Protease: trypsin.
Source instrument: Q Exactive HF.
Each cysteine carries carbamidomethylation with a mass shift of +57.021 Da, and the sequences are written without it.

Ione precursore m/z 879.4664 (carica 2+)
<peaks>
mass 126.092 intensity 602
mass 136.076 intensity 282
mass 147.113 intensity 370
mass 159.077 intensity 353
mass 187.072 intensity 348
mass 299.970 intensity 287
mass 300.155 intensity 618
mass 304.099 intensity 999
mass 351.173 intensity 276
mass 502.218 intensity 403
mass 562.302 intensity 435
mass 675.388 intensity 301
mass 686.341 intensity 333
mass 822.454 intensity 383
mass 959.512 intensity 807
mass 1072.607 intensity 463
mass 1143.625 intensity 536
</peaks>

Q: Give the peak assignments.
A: 126.092: imm K(ac)-NH3; 147.113: y1; 159.077: a2; 187.072: b2; 300.155: b3; 502.218: b5; 562.302: y4; 675.388: y5; 686.341: b7; 822.454: y6; 959.512: y7; 1072.607: y8; 1143.625: y9

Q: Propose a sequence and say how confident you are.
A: DALSDLALHFLNK(ac)MK (prob. 99%)

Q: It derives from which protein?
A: T-complex protein 1 subunit delta (CCT4, P50991), residues 307 to 321.

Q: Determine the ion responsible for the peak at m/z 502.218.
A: m/z 502.218 is assigned as b5, that is, the first 5 residues (DALSD), charge 1+.

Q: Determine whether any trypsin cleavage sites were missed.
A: None.